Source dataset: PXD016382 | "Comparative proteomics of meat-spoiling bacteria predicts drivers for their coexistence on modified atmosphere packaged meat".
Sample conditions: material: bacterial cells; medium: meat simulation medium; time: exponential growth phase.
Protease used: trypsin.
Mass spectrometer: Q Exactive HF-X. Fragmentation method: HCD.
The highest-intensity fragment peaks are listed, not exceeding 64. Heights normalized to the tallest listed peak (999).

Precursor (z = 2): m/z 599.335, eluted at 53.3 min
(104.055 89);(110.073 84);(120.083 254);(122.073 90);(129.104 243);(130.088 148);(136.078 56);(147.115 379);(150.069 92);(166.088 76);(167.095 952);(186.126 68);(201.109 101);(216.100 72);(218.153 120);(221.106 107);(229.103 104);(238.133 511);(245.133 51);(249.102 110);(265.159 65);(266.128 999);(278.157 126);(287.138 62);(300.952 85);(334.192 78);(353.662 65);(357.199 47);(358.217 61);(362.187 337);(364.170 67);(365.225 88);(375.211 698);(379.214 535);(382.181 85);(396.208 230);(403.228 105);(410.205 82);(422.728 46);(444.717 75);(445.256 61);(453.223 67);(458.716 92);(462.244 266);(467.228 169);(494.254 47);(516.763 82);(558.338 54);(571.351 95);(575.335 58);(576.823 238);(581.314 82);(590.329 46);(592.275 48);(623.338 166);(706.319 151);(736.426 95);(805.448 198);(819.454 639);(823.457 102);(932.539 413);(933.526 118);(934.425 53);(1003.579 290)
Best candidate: [Carbamidomethyl]-HALPFLSPMK [uncertain]; alternatively H[Carbamidomethyl]ALPFLSPMK [uncertain]
Same sequence; the site is what is uncertain.
Source protein: L-lactate dehydrogenase (ldh, A0A2X0QQL6)
Measured neutral mass: 1196.655 Da
Peaks accounted for for the leading candidate:
104.055 → imm. M
110.073 → imm. H
120.083 → imm. F
129.104 → y1-18
130.088 → y1-17
147.115 → y1
167.095 → a1
201.109 → internal PM-28
229.103 → internal PM
238.133 → a2
245.133 → internal PF
266.128 → b2
278.157 → y2
357.199 → y3-18
358.217 → internal LPF
375.211 → y3
379.214 → b3
403.228 → b7-18(2+)
462.244 → y4
575.335 → y5
590.329 → prec-18(2+)
623.338 → b5
736.426 → b6
805.448 → b7-18
819.454 → y7
823.457 → b7
932.539 → y8
1003.579 → y9